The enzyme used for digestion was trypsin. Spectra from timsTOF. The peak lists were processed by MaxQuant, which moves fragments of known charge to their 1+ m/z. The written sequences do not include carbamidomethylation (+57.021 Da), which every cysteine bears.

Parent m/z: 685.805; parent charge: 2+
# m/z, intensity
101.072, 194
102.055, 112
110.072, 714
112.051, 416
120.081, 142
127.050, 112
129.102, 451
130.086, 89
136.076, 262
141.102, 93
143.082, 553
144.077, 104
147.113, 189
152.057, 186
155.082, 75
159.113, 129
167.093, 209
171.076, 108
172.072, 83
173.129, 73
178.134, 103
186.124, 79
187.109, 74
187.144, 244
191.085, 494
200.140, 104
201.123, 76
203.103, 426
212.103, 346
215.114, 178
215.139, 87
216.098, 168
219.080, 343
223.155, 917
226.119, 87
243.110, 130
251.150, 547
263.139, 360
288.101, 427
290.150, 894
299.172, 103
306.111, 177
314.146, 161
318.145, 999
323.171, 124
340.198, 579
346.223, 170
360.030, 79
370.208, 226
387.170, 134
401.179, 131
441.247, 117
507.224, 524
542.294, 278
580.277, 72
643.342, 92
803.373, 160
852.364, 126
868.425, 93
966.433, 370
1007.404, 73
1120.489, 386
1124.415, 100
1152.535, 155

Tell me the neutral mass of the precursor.
Taking the proton mass 1.00728 off the m/z and then multiplying by 2 gives 1369.595 Da.

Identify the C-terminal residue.
Serine, i.e. S.

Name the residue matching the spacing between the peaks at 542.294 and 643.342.
The interval measures 101.048 and matches threonine (T), residue mass 101.048.

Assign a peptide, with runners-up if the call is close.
{"SMSVYCTPNKPS": "near certain, 99%"}

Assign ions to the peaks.
ion	m/z
int PNK	340.198
a2	191.085
b3-H2O	288.101
y2	203.103
y8	966.433
b2	219.080
y5	542.294
imm. Y	136.076
b3	306.111
y7	803.373
y10	1152.535
b4-H2O	387.170
int TPNK	441.247
y6	643.342

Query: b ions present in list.
b2 and b3.

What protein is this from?
Sarcoplasmic/endoplasmic reticulum calcium ATPase 2 (Atp2a2, O55143), residues 493 to 504.

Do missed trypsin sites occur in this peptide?
It has none.